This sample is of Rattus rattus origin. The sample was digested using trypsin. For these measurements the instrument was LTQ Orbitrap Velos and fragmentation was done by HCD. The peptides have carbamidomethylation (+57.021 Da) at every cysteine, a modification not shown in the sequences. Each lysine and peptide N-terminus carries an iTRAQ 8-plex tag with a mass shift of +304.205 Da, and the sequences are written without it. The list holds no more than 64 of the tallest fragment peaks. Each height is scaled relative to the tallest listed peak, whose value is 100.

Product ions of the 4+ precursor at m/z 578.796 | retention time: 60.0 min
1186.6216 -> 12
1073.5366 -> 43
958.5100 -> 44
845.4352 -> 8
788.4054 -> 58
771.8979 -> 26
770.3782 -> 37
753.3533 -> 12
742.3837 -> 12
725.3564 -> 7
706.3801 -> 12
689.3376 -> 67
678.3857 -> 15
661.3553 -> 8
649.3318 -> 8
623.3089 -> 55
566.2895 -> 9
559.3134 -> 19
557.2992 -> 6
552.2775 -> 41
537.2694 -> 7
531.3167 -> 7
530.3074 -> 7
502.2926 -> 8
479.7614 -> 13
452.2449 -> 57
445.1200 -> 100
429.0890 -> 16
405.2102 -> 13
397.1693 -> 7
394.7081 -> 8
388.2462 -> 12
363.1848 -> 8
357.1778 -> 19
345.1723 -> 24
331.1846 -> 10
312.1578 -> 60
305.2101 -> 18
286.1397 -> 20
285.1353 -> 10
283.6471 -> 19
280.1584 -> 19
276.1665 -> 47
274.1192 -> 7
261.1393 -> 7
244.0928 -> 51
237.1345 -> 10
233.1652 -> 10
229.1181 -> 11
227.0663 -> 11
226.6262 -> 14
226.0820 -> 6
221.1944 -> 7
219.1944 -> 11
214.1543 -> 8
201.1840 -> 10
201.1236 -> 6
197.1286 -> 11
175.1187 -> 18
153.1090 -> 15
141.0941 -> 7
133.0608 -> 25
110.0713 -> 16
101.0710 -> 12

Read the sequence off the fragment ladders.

From precursor m/z 578.796 and charge 4+, the neutral mass comes to 2311.155 Da.

y ions in order from the C-terminus, measured from water plus a proton (19.018):
y1 175.1187: +156.1009 = R
y2 276.1665: +101.0478 = T
y3 405.2102: +129.0437 = E
y4 552.2775: +147.0673 = F
y5 689.3376: +137.0601 = H
y6 788.4054: +99.0678 = V
y8 958.5100: +170.1046 = a gap that may be A + V, or G + L/I (this step gives no order)
y9 1073.5366: +115.0266 = D
y10 1186.6216: +113.0850 = L/I
Interval from the last y ion to the full peptide (MH+): 1125.54 = unidentified residues

b series from the N-terminal end, starting value H+ (1.007):
b1 452.2449: +451.2376 = M(+15.99) with the terminal +304.21
b2 566.2895: +114.0446 = N
b3 623.3089: +57.0194 = G
b4 770.3782: +147.0693 = F

Joining the ladders at b 770.3782 and y 1186.6216: 356.17 = unidentified residues

From these steps alone: M[+15.9949]NGF{356.17}LD{170.1046}VHFETR. Leu and Ile weigh the same, so both are written L.

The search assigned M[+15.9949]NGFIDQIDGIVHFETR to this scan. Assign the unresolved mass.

The gap of 356.17 is IDQ, calculated 356.170.
The gap of 170.1046 is GI, calculated 170.106.
Whole peptide: calculated 2311.157 Da, measured 2311.155.

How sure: secure
Explained peaks:
* 101.0710 = immonium Q
* 110.0713 = immonium H
* 175.1187 = y1
* 201.1236 = int ID-CO
* 229.1181 = int ID
* 237.1345 = int VH
* 244.0928 = int DQ
* 276.1665 = y2
* 285.1353 = int HF
* 286.1397 = int IDG
* 305.2101 = tag ion
* 345.1723 = y5^2+
* 357.1778 = int IDQ
* 394.7081 = y6^2+
* 405.2102 = y3
* 452.2449 = b1
* 479.7614 = y8^2+
* 502.2926 = b2-CH4SO
* 537.2694 = y9^2+
* 552.2775 = y4
* 559.3134 = b3-CH4SO
* 566.2895 = b2
* 623.3089 = b3
* 649.3318 = y11-NH3^2+
* 689.3376 = y5
* 706.3801 = b4-CH4SO
* 742.3837 = a4
* 753.3533 = b4-NH3
* 770.3782 = b4
* 771.8979 = y13^2+
* 788.4054 = y6
* 845.4352 = y14^2+
* 958.5100 = y8
* 1073.5366 = y9
* 1186.6216 = y10